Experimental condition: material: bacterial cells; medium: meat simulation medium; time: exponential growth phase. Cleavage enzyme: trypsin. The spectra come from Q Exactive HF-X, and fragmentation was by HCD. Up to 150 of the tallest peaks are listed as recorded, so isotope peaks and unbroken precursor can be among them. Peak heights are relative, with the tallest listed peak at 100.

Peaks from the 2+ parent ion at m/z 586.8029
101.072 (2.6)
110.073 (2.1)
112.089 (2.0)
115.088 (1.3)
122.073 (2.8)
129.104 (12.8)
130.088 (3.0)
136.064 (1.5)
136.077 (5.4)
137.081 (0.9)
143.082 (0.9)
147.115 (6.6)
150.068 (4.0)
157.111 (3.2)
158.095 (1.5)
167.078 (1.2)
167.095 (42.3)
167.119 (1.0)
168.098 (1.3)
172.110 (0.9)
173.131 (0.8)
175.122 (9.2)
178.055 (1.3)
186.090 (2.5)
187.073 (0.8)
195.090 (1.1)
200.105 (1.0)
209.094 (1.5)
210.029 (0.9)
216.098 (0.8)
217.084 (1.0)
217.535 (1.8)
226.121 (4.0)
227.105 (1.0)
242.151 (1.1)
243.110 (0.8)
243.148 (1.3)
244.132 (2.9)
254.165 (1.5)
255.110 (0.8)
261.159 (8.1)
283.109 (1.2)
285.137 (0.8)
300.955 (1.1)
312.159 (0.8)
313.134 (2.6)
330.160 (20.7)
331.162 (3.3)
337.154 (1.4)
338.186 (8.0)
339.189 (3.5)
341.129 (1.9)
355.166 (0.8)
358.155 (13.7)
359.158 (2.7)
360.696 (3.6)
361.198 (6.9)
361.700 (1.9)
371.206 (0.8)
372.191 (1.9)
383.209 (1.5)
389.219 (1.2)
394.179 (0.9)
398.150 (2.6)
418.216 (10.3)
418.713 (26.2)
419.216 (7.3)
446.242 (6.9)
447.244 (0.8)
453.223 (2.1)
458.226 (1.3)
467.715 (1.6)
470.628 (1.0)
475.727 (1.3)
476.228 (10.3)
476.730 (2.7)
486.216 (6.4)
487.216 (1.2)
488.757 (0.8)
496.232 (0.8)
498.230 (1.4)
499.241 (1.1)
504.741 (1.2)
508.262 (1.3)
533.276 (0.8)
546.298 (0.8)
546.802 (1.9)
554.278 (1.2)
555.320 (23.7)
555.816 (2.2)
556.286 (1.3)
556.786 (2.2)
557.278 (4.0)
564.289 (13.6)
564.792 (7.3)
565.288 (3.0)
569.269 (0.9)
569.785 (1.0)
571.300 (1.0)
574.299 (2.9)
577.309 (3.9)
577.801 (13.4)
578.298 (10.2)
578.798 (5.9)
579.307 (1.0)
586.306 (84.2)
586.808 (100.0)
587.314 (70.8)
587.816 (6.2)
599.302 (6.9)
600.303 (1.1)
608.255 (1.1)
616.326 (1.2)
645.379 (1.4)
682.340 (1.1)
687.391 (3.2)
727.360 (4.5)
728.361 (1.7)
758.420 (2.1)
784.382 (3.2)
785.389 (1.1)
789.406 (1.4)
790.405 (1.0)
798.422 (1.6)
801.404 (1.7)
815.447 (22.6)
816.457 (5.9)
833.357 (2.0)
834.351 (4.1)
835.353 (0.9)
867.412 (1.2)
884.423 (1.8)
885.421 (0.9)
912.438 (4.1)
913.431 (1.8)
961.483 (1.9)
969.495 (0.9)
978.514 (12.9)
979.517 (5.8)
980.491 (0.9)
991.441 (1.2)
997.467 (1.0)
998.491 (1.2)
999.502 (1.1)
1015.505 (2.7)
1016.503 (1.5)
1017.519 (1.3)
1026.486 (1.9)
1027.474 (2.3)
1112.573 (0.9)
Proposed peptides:
1. H[Carbamidomethyl]YGALQGQNK 0.65
2. [Carbamidomethyl]-HYGALQGQNK 0.25
The site of the modification is ambiguous.
Ions assigned under the best match:
* 101.07 = immonium Q
* 110.07 = immonium H
* 129.10 = y(1)-H2O
* 130.09 = y(1)-NH3
* 136.08 = immonium Y
* 137.08 = immonium Y 13C
* 147.12 = y(1)
* 158.10 = internal QG-CO
* 167.10 = a(1)
* 168.10 = a(1) 13C
* 186.09 = internal QG
* 242.15 = internal LQ
* 243.11 = internal QN
* 243.15 = y(2)-H2O
* 244.13 = y(2)-NH3
* 261.16 = y(2)
* 330.16 = a(2)
* 331.16 = a(2) 13C
* 358.16 = b(2)
* 359.16 = b(2) 13C
* 371.21 = y(7)-NH3++
* 372.19 = y(3)-NH3
* 389.22 = y(3)
* 446.24 = y(4)
* 447.24 = y(4) 13C
* 486.22 = b(4)
* 487.22 = b(4) 13C
* 504.74 = b(9)-H2O++
* 557.28 = y(5)-NH3
* 574.30 = y(5)
* 577.80 = precursor-H2O++
* 578.30 = precursor-H2O++ 13C
* 578.80 = precursor-H2O++ 13C2
* 599.30 = b(5)
* 600.30 = b(5) 13C
* 687.39 = y(6)
* 727.36 = b(6)
* 728.36 = b(6) 13C
* 758.42 = y(7)
* 784.38 = b(7)
* 785.39 = b(7) 13C
* 798.42 = y(8)-NH3
* 815.45 = y(8)
* 816.46 = y(8) 13C
* 912.44 = b(8)
* 961.48 = y(9)-NH3
* 978.51 = y(9)
* 979.52 = y(9) 13C
* 998.49 = a(9)
* 999.50 = a(9) 13C
* 1026.49 = b(9)